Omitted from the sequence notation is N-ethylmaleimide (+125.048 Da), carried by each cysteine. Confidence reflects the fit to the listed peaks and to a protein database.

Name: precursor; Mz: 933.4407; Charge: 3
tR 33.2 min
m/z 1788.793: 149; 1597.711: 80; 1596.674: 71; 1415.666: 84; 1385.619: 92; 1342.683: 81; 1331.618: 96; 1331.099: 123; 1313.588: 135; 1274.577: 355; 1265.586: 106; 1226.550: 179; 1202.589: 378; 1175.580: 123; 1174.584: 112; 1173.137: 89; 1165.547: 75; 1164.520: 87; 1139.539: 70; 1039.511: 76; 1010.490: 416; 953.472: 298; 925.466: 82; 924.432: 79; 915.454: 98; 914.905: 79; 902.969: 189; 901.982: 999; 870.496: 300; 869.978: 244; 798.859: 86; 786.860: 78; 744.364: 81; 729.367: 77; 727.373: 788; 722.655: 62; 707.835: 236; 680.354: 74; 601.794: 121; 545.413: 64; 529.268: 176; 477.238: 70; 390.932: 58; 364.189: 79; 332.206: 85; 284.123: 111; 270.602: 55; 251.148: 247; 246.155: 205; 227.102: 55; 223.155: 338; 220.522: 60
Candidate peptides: {"HIVERPYSGYPDASSEGPEPTPGEAR": "99%"}
Modified residues: none
Calculated monoisotopic mass: 2797.2944 Da
Mass error: +2.1 ppm
Matched intensity: 58%
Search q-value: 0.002
Source protein: Caveolae-associated protein 1 (Cavin1, P85125)
Taxon: Rattus norvegicus
Precursor neutral mass: 2797.300 Da
Annotated peaks:
* 246.155 = y2
* 529.268 = y5
* 727.373 = y7
* 364.189 = y7 2+
* 953.472 = y9
* 477.238 = y9 2+
* 1010.490 = y10
* 1139.539 = y11
* 1226.550 = y12
* 1313.588 = y13
* 798.859 = y16 2+
* 1274.577 = y24 2+
* 1331.099 = y25 2+
* 251.148 = b2
* 1039.511 = b9
* 1202.589 = b10
* 601.794 = b10 2+
* 707.835 = b12 2+
* 1788.793 = b16
* 1265.586 = y24-H2O 2+
* 332.206 = b3-H2O
* 914.905 = b17-NH3 2+
* 223.155 = a2
* 227.102 = int PE
* 284.123 = int PDA

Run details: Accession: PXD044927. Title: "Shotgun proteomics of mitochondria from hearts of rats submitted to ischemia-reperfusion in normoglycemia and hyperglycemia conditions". The sample analysed here came from Rattus norvegicus. Experimental condition: material: cardiac mitochondria; treatment: ex vivo ischemia-reperfusion; medium: hyperglycemic Krebs-Henseleit buffer. Protease: trypsin. The mass spectrometer used for acquisition was Q Exactive HF.